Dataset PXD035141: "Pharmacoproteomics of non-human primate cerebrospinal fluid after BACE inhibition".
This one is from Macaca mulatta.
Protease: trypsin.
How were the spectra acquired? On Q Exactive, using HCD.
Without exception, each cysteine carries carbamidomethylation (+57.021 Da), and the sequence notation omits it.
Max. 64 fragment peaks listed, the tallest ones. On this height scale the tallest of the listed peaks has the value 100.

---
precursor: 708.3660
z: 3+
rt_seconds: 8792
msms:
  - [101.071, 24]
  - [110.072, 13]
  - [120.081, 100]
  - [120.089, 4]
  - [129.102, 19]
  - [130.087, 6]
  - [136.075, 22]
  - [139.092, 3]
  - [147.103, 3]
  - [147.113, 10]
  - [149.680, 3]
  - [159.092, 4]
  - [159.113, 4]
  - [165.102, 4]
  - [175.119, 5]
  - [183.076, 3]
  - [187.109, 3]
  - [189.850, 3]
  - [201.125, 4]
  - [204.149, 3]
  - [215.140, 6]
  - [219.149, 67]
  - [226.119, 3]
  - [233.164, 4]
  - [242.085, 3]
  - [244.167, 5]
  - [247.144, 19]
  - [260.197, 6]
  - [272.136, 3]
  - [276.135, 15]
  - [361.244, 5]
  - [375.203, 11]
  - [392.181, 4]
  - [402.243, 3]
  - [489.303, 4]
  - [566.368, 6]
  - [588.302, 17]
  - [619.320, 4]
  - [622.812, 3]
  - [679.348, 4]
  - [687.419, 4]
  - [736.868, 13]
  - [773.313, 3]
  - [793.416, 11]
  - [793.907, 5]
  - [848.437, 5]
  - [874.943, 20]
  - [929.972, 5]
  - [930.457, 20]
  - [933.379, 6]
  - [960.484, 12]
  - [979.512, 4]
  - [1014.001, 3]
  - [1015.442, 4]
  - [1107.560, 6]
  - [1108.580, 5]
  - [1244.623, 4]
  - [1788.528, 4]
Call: VFQYIDLHQDEFVQTLK, probability 0.99
Modified residues: none; Monoisotopic mass: 2122.0735 Da; Precursor mass error: +1.3 ppm; Observed mass: 2122.076 Da; Order taken from the database: V1-F2, D10-V13
Peak assignments: 120.081 F immonium, 219.149 a2, 101.071 Q immonium, 136.075 Y immonium, 930.457 y15-NH3++, 874.943 y14++, 129.102 y1-H2O, 247.144 b2, 276.135 int. FQ, 110.072 H immonium, 736.868 y12++, 793.416 y13++, 375.203 b3, 147.113 y1, 260.197 y2, 1107.560 y9, 130.087 y1-NH3, 215.140 int. TL, 929.972 y15-H2O++, 361.244 y3, 979.512 y8, 489.303 y4, 392.181 int. YID, 1244.623 y10, 679.348 y11++, 622.812 y10++